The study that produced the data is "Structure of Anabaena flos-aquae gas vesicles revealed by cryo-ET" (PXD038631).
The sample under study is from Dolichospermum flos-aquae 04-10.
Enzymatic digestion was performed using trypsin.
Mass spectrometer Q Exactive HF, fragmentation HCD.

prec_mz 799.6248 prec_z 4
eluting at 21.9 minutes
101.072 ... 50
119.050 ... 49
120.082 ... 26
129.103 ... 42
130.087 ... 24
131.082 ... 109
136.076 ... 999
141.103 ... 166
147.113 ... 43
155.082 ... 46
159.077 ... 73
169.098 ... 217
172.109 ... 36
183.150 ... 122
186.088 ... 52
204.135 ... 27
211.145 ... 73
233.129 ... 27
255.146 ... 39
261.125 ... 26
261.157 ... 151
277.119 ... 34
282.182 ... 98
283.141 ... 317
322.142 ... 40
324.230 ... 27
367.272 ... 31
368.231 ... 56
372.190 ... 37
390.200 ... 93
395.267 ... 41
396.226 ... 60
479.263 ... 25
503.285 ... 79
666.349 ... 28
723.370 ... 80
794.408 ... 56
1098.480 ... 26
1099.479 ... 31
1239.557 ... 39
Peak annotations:
y1: 147.11
y2: 204.14
y3: 261.16
y3^2+: 131.08
y4: 390.20
y5: 503.29
y6: 666.35
y7: 723.37
y8: 794.41
b2: 169.10
b3: 282.18
b4: 395.27
y1-H2O: 129.10
y1-NH3: 130.09
y4-H2O: 372.19
a2: 141.10
a4: 367.27
internal PG: 155.08
internal SA: 159.08
internal PI-CO: 183.15
internal GQ: 186.09
internal PI: 211.15
internal YP-CO: 233.13
internal YP: 261.13
internal PGQ: 283.14
internal SAY: 322.14
internal PIL: 324.23
internal PGQI: 396.23
Imm-Q: 101.07
Imm-F: 120.08
Imm-Y: 136.08
Interpretation: APILSDSSCKSAYPGQITSNMFCAGYLEGGK 0.90
Protein match: Serine protease 1 (PRSS1, P00760)
Residues: 163-193